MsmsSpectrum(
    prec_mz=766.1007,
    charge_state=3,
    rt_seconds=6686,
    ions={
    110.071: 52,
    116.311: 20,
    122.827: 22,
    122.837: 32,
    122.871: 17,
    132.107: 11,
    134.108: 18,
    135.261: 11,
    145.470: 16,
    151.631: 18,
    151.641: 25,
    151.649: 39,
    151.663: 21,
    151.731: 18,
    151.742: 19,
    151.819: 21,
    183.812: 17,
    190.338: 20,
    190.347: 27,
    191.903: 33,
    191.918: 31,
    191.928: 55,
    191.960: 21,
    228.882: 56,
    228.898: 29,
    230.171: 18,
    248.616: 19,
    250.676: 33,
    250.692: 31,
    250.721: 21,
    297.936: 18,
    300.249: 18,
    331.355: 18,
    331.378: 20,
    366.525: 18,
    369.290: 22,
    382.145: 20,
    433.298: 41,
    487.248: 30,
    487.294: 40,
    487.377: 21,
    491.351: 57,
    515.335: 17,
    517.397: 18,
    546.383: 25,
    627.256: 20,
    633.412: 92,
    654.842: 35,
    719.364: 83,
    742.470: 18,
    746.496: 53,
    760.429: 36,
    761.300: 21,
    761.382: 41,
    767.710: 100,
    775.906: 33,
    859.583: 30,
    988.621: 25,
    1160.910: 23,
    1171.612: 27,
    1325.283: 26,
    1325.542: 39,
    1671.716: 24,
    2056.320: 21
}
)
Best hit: (tmt)-ATIGAVGN(deam)EQHELISIGK(tmt)
Estimated confidence: 55%
Next best: (tmt)-ATIGAVGNEQ(deam)HELISIGK(tmt) (40%)
Source protein: Large ribosomal subunit protein uL2 (rplB, A0A2A5L381)
Species: Lacticaseibacillus rhamnosus
Neutral mass: 2295.280 Da
Ions assigned (top candidate): 633.412 = y4, 719.364 = b12++, 746.496 = y5, 110.071 = immonium H, 433.298 = y2, 760.429 = precursor-NH3+++, 654.842 = b11++, 775.906 = b13++, 859.583 = y6, 1171.612 = b10, 546.383 = y3, 988.621 = y7, 742.470 = b6, 230.171 = cleaved tag, 515.335 = b3

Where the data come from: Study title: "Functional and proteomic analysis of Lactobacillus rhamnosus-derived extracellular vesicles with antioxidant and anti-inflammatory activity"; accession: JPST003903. The origin of the sample is Lacticaseibacillus rhamnosus. Recorded for this sample: strain: BS-Pro-8 (KCTC 15876BP); material: bacterial vesicles (extracellular vesicles and cell-derived vesicles, pooled); method: TMT 6-plex, nano-LC C18, Orbitrap Exploris 480; tmt channels: extracellular vesicles and cell-derived vesicles. Proteins were proteolysed with trypsin. Dissociation method: HCD.